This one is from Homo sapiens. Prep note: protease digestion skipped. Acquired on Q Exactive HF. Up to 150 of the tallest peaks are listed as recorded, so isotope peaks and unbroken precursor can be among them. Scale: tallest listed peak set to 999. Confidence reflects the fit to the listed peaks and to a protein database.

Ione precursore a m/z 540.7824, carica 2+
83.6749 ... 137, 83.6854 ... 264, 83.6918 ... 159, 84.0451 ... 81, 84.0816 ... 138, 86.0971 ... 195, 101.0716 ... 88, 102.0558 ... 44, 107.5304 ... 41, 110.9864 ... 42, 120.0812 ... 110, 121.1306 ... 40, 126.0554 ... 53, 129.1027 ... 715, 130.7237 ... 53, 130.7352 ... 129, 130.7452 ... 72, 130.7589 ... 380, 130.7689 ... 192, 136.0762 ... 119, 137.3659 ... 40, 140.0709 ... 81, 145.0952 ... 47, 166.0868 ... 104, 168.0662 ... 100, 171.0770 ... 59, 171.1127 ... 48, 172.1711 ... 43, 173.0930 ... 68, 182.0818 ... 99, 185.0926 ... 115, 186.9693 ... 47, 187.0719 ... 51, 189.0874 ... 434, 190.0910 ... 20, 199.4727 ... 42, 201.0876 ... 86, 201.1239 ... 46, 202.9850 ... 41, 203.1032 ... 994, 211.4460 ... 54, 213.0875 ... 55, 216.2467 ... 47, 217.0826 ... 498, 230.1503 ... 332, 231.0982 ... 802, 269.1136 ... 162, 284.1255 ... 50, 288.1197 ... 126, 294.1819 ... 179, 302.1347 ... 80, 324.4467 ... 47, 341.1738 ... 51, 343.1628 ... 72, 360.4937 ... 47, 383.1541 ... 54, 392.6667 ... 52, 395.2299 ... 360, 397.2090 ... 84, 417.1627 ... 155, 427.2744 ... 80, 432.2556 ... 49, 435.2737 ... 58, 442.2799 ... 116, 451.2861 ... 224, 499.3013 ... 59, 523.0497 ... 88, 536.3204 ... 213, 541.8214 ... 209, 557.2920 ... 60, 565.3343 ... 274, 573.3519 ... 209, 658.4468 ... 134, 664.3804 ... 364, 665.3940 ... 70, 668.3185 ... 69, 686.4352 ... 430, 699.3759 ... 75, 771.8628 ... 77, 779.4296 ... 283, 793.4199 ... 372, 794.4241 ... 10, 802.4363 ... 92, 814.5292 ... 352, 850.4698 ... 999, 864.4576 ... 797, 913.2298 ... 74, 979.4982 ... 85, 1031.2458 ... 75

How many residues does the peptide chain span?
10 amino acid residues.

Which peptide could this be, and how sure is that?
TEADVGITKF, firm

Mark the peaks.
* 84.05 = Imm-E-H2O
* 84.08 = Imm-K-NH3
* 86.10 = Imm-L/I
* 102.06 = Imm-E
* 120.08 = Imm-F
* 166.09 = y1
* 203.10 = a2
* 213.09 = b2-H2O
* 231.10 = b2
* 284.13 = b3-H2O
* 294.18 = y2
* 302.13 = b3
* 343.16 = internal ADVG
* 395.23 = y3
* 417.16 = b4
* 565.33 = y5
* 779.43 = y7
* 850.47 = y8
Probably co-isolated: SEAEQTLRF [z=2] - b2 217.08, b3 288.12, y3 435.27, y4 536.32, y5 664.38, y6 793.42, y7 864.46